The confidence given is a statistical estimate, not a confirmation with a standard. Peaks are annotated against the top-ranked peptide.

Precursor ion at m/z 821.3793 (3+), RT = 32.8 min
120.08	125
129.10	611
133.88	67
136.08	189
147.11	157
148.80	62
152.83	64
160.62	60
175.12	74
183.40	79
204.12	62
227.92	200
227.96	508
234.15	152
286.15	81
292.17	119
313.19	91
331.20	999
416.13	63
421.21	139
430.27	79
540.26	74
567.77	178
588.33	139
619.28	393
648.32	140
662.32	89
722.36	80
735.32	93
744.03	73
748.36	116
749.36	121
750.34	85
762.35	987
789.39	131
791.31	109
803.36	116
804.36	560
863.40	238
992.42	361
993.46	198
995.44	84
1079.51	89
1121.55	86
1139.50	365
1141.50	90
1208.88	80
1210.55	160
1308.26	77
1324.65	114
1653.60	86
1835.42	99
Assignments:
147.11: y1
234.15: y2
331.20: y3
430.27: y4
588.33: y6
748.36: y7
863.40: y8
992.42: y9
1139.50: y10
292.17: b2
421.21: b3
1079.51: b9
540.26: b9++
1210.55: b10
662.32: b11++
129.10: y1-H2O
313.19: y3-H2O
286.15: y6-NH3++
1141.50: y20-NH3++
120.08: immonium F
136.08: immonium Y
Call: YKETAQKDDMIFEDC(cam)GTVPSK
Match probability: 99%
Lower-ranked matches: none
Mods: carbamidomethylation on C15
Chemical formula: C105H164N26O38S2
Calculated monoisotopic mass: 2461.1141 Da
Precursor error: +0.8 ppm
Bond coverage: 13 of 20
Source protein: Sodium/potassium-transporting ATPase subunit beta (GW7_09541, G5CB51)
Species: Heterocephalus glaber
Precursor neutral mass: 2461.116 Da
Order taken from the database: Y1-K2, T4-D9, G16-T17

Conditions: The study covers Mus musculus and Heterocephalus glaber. Experimental condition: extract: in-gel tryptic digest. The digestion used trypsin. The peptide ions were fragmented by HCD; the mass spectrometer was Orbitrap Exploris 480.